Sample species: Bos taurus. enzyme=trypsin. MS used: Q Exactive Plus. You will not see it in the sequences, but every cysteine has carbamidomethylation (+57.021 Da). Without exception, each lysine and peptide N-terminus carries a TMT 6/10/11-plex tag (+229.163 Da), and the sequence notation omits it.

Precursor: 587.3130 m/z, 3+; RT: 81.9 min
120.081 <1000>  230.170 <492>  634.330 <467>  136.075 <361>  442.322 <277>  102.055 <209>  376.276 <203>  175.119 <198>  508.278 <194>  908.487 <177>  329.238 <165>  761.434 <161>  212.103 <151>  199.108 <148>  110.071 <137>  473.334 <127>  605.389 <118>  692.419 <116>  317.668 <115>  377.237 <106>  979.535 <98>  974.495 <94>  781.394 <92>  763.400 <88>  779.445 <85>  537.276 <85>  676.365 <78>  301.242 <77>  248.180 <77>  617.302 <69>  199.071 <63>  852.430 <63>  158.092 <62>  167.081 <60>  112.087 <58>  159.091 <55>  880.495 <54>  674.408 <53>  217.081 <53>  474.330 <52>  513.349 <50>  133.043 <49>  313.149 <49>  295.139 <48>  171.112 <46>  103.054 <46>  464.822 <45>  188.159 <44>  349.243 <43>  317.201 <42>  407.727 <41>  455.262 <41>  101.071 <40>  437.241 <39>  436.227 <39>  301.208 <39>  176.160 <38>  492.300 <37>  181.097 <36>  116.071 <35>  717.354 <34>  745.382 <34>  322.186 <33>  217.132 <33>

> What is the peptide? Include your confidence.
  VLYSSEAFPTNFR (confidence 0.99)

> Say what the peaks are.
imm. E 102.055, imm. R-NH3 112.087, imm. F 120.081, imm. Y 136.075, y1-NH3 158.092, int. PT-CO 171.112, y1 175.119, int. PT-H2O 181.097, int. SE-H2O 199.071, int. PT 199.108, int. SE 217.081, tag ion 230.170, int. PTN-H2O 295.139, a1 301.242, int. PTN 313.149, y5(2+) 317.668, y2 322.186, b1 329.238, y3 436.227, b2 442.322, y4 537.276, b3 605.389, y5-NH3 617.302, y5 634.330, b4-H2O 674.408, b4 692.419, b5-H2O 761.434, y6-H2O 763.400, b5 779.445, y6 781.394, y7 852.430, a6 880.495, b6 908.487, b7 979.535